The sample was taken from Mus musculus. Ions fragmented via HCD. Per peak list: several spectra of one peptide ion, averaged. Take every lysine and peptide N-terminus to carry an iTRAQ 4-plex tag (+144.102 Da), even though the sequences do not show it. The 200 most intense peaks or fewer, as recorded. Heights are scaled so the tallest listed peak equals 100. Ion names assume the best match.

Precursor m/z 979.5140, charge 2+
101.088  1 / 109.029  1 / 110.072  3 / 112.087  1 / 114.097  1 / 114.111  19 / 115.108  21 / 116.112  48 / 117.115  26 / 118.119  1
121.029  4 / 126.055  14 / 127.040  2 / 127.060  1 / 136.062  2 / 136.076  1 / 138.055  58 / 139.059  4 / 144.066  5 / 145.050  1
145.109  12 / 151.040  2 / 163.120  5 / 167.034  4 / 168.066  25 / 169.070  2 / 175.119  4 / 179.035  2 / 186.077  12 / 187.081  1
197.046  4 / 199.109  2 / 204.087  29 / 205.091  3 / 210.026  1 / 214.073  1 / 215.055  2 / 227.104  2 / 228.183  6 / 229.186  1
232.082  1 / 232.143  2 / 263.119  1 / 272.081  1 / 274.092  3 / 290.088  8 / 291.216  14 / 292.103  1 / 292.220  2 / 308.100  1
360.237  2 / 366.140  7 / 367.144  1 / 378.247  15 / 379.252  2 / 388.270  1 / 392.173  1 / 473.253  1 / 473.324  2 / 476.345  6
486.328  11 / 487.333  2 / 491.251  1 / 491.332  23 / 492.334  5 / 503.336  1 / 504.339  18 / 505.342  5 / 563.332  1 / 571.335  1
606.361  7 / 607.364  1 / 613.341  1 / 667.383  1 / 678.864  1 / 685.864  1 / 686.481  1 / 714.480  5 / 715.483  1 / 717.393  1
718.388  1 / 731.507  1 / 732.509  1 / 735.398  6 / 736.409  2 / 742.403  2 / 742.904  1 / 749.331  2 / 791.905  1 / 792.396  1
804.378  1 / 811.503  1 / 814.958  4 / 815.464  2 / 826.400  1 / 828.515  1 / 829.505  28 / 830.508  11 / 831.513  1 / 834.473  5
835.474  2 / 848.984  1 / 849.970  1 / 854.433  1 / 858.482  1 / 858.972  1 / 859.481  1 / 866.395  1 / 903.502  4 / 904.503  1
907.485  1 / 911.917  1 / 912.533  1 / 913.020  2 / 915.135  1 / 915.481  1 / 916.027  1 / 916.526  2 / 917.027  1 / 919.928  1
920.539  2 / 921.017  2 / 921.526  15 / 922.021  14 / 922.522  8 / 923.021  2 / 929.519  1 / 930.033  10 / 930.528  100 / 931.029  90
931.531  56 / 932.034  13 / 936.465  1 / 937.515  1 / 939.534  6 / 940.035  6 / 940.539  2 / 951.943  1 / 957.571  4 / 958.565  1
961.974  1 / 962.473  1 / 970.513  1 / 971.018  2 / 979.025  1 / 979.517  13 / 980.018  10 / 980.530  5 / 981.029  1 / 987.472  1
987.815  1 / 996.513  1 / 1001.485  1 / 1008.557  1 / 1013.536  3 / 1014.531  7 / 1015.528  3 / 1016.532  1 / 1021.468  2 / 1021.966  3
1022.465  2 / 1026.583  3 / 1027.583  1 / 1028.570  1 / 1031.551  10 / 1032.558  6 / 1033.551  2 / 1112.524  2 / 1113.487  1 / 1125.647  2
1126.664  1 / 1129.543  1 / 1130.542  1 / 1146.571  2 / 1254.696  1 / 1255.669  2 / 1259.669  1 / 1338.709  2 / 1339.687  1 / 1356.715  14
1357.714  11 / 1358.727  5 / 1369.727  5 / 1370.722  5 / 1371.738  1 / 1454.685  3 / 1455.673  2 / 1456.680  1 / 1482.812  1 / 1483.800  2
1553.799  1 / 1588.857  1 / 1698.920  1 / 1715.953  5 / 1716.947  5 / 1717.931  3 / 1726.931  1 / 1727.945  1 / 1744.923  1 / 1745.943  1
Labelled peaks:
| m/z | ion |
|---|---|
| 291.216 | y1 +K |
| 378.247 | y2 +S |
| 491.332 | y3 +L |
| 606.361 | y4 +D |
| 735.398 | y5 +E |
| 834.473 | y6 +V |
| 1001.485 | y7 +S(ph) |
| 1129.543 | y8 +Q |
| 1454.685 | y11 +PLD |
| 232.143 | b1 +S |
| 504.339 | b2 +K |
| 714.480 | b4 +PL |
| 829.505 | b5 +D |
| 957.571 | b6 +Q |
| 360.237 | y2-H2O |
| 473.324 | y3-H2O |
| 717.393 | y5-H2O |
| 903.502 | y7-H3PO4 |
| 1031.551 | y8-H3PO4 |
| 1146.571 | y9-H3PO4 |
| 1259.669 | y10-H3PO4 |
| 1356.715 | y11-H3PO4 |
| 678.864 | y11-H3PO4++ |
| 814.958 | y12-H3PO4++ |
| 486.328 | b2-H2O |
| 811.503 | b5-H2O |
| 1026.583 | b7-H3PO4 |
| 1125.647 | b8-H3PO4 |
| 563.332 | b8-H3PO4++ |
| 1254.696 | b9-H3PO4 |
| 1369.727 | b10-H3PO4 |
| 1482.812 | b11-H3PO4 |
| 476.345 | a2 |
| 686.481 | a4 |
| 930.528 | p-H3PO4++ |
| 970.513 | p-H2O++ |
| 971.018 | p-NH3++ |
| 979.517 | p++ |
| 145.109 | cleaved tag |
| 114.111 | tag reporter |
| 115.108 | tag reporter |
| 116.112 | tag reporter |
| 117.115 | tag reporter |
| 118.119 | tag reporter isotope |
| 292.220 | y1 isotope |
| 379.252 | y2 isotope |
| 487.333 | b2-H2O isotope |
| 492.334 | y3 isotope |
| 505.342 | b2 isotope |
| 607.364 | y4 isotope |
| 715.483 | b4 isotope |
| 718.388 | y5-H2O isotope |
| 736.409 | y5 isotope |
| 815.464 | y12-H3PO4++ isotope |
| 830.508 | b5 isotope |
| 831.513 | b5 2nd isotope |
| 835.474 | y6 isotope |
| 904.503 | y7-H3PO4 isotope |
| 931.029 | p-H3PO4++ isotope |
| 931.531 | p-H3PO4++ 2nd isotope |
| 932.034 | p-H3PO4++ 3rd isotope |
| 958.565 | b6 isotope |
| 980.018 | p++ isotope |
| 980.530 | p++ 2nd isotope |
| 981.029 | p++ 3rd isotope |
| 1027.583 | b7-H3PO4 isotope |
| 1028.570 | b7-H3PO4 2nd isotope |
| 1032.558 | y8-H3PO4 isotope |
| 1033.551 | y8-H3PO4 2nd isotope |
| 1126.664 | b8-H3PO4 isotope |
| 1130.542 | y8 isotope |
| 1357.714 | y11-H3PO4 isotope |
| 1358.727 | y11-H3PO4 2nd isotope |
| 1370.722 | b10-H3PO4 isotope |
| 1371.738 | b10-H3PO4 2nd isotope |
| 1455.673 | y11 isotope |
| 1456.680 | y11 2nd isotope |
| 1483.800 | b11-H3PO4 isotope |
Best candidate: SKPLDQS(ph)VEDLSK
How sure: 99%
Mods: phosphorylation on S7
Monoisotopic mass: 1957.0135 Da
Share of listed intensity explained: 65%
Cleavages seen: 11 of 12
Source protein: Formin-like protein 1 (Fmnl1, Q9JL26)
Location: 178-190
Taxon: Mus musculus
Order not fixed by the main ion series: P3-L4